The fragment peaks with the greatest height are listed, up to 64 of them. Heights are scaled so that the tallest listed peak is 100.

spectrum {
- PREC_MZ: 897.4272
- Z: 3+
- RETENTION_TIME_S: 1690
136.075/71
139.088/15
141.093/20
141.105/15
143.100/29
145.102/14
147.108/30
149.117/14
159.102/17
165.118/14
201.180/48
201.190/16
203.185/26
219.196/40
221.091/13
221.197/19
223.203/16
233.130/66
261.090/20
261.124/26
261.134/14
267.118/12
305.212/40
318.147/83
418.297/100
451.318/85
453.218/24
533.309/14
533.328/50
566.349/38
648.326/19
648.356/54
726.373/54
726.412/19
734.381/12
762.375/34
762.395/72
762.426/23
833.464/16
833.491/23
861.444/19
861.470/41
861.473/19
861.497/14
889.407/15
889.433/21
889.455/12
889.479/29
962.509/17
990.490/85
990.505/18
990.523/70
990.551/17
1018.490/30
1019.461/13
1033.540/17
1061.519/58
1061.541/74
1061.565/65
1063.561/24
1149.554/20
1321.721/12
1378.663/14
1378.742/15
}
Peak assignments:
- 451.318: y1
- 566.349: y2
- 726.373: y3
- 889.433: y4
- 1018.490: y5
- 418.297: b1
- 533.328: b2
- 648.356: b3
- 762.395: b4
- 861.470: b5
- 990.505: b6
- 1061.541: b7
- 1378.663: b10
- 833.464: a5
- 962.509: a6
- 318.147: int(PYG)
- 136.075: imm(Y)
- 305.212: whole tag
Sequence: (itraq8)-IN(deam)DNVEAPYGYMEYC(cam)DK(itraq8)
Certainty: very high, 98%
Also possible: nothing close
PTMs: an iTRAQ 8-plex tag on the N-terminus, deamidation on N2, carbamidomethylation on C15 and an iTRAQ 8-plex tag on K17
Formula: C104[13C]14H176N26[15N]2O39S2
Theoretical neutral mass: 2689.2501 Da
Error: +3.6 ppm
Matched intensity: 43%
Bond coverage: 13 of 16
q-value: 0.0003
Protein match: Bet v I/Major latex protein domain-containing protein (Ahy_A08g040489, A0A445C009)
Protein's organism: Arachis hypogaea

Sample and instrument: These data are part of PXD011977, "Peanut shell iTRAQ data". The biological source of the sample is Arachis hypogaea. Experimental condition: run type: fraction series; material: shell; extract: high-pH reversed-phase peptide fraction; itraq channels: mixed treatment conditions. Protein digestion was performed with trypsin. Acquisition instrument: TripleTOF 5600.